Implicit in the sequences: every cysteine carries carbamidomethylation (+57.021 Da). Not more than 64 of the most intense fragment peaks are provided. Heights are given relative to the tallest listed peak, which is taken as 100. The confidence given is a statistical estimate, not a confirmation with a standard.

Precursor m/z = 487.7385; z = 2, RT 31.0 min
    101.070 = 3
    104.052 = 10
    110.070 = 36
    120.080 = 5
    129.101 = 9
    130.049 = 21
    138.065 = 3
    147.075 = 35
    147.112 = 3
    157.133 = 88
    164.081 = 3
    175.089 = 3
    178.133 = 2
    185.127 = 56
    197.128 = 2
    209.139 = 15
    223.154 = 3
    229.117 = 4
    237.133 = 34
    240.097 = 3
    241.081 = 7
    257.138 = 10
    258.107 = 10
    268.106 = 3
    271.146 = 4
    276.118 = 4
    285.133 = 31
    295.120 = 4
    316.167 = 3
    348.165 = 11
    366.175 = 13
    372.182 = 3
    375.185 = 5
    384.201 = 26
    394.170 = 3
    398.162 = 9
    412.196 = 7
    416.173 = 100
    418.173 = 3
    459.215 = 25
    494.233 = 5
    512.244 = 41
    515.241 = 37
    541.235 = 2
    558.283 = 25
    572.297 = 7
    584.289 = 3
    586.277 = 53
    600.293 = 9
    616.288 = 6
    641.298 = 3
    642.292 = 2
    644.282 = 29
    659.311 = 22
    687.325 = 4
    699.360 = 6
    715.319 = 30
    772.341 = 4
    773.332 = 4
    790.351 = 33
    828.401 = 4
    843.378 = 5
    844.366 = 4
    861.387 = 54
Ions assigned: 416.173 is int MFH; 157.133 is a2; 185.127 is b2; 861.387 is y7; 512.244 is y4; 515.241 is int MFHV; 110.070 is imm(H); 147.075 is y1; 237.133 is int HV; 790.351 is y6; 285.133 is int FH; 384.201 is int FHV; 659.311 is y5; 130.049 is y1-NH3; 209.139 is int HV-CO; 366.175 is int HVE; 348.165 is int HVE-H2O; 258.107 is y2-H2O; 104.052 is imm(M); 257.138 is int FH-CO; 600.293 is b5; 572.297 is a5; 699.360 is b6; 494.233 is y4-H2O; 843.378 is y7-H2O; 120.080 is imm(F); 375.185 is y3; 276.118 is y2; 844.366 is y7-NH3; 772.341 is y6-H2O; 229.117 is int VE; 828.401 is b7; 316.167 is b3; 101.070 is imm(Q); 641.298 is y5-H2O
Suggested sequence: IAMFHVEQ
Probability correct: 0.99
Mods: none; Formula: C44H67N11O12S; Theoretical neutral mass: 973.4691 Da; Error: -6.9 ppm; Intensity explained: 75%; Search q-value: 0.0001; From protein: Endoribonuclease YbeY (ybeY, A5FL87); Location: 132-139; Order not shown by the fragments: none

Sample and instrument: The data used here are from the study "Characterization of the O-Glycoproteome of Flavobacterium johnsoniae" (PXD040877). Sample source (organism): Flavobacterium johnsoniae UW101. Protein cleavage by trypsin. Acquisition was done on Orbitrap Fusion Lumos.